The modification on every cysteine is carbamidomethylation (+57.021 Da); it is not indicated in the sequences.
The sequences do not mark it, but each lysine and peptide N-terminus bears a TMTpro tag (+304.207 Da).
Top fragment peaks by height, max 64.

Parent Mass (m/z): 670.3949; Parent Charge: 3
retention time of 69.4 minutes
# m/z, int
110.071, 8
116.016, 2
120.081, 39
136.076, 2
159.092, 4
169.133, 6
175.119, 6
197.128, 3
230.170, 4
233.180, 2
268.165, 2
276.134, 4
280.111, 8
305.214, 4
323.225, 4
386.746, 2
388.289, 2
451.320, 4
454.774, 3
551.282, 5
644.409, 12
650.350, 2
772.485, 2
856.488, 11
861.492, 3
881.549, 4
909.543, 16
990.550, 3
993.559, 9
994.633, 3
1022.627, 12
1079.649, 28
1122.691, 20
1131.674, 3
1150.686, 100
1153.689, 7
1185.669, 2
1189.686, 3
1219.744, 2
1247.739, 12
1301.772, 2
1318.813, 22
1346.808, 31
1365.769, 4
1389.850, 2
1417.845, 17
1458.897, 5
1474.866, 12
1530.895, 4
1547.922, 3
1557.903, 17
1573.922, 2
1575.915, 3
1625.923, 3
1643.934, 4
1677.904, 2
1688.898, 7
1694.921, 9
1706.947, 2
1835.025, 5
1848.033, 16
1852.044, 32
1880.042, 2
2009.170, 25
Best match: MDVAKPDLTAALR
Confidence in the match: fairly high, 90%
Modifications: only the fixed ones
Precursor mass error: -0.4 ppm
Explained intensity: 14%
Bond coverage: 7 of 12
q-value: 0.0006
From protein: Glial fibrillary acidic protein (Gfap, P47819)
Fragment annotation: 175.119 -> y1; 305.214 -> whole tag; 551.282 -> b2; 644.409 -> y6; 650.350 -> b3; 856.488 -> y8; 861.492 -> b11^2; 1153.689 -> b5; 1365.769 -> b7; 1458.897 -> y11; 1573.922 -> y12; 2009.170 -> prec

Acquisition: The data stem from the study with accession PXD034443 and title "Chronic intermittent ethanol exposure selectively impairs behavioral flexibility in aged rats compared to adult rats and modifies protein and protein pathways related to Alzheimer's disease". Origin (species): Rattus norvegicus. Conditions of this sample: material: hippocampus; time: aged (70 weeks old at start); tmt mix: ethanol gavage and water gavage rats; fraction: 12. Peptides were produced with trypsin as the protease. Spectrometer: Q Exactive HF.